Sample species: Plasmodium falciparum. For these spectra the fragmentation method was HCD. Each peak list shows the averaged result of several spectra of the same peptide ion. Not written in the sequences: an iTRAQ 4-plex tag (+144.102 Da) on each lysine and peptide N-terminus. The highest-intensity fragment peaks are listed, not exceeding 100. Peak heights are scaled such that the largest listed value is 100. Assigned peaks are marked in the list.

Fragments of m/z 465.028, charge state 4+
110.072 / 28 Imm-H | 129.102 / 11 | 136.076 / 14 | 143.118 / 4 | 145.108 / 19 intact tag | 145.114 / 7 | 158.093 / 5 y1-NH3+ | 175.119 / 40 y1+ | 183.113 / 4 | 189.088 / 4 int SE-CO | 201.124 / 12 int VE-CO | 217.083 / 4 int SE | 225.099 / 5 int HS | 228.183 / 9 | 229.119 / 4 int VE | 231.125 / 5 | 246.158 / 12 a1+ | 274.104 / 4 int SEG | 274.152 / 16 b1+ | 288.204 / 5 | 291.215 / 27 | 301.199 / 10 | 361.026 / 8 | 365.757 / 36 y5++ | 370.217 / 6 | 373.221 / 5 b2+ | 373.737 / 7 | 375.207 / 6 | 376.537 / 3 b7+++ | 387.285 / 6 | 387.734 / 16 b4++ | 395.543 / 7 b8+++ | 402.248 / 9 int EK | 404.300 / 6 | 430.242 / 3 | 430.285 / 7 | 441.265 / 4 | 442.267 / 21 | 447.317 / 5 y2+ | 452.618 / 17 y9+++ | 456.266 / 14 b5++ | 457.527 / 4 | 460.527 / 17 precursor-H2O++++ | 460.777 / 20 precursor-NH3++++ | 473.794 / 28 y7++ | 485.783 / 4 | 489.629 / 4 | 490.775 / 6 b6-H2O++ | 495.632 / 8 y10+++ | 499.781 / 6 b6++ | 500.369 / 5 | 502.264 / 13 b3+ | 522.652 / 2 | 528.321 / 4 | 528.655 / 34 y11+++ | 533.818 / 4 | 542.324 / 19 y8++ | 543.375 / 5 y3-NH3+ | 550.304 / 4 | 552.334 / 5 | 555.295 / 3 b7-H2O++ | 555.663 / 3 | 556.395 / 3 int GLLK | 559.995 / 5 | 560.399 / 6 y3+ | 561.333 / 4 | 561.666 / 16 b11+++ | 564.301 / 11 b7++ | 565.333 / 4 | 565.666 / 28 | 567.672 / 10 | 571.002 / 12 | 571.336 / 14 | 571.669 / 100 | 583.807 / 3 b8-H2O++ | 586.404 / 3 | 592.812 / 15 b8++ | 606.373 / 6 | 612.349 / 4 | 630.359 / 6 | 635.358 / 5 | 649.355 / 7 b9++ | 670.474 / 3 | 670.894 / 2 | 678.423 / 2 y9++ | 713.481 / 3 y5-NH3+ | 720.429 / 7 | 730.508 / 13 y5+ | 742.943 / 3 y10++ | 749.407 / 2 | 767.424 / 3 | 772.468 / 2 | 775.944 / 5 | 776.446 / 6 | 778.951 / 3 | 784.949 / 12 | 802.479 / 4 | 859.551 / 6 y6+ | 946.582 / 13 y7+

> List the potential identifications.
  EVEKHSEGLLKR (0.99)

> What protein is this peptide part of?
Endoplasmic reticulum-resident calcium binding protein (ERC, Q8IIR7), residues 132 to 143.

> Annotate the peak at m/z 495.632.
m/z 495.632 represents y10+++, namely the last 10 residues (EKHSEGLLKR), charge 3+.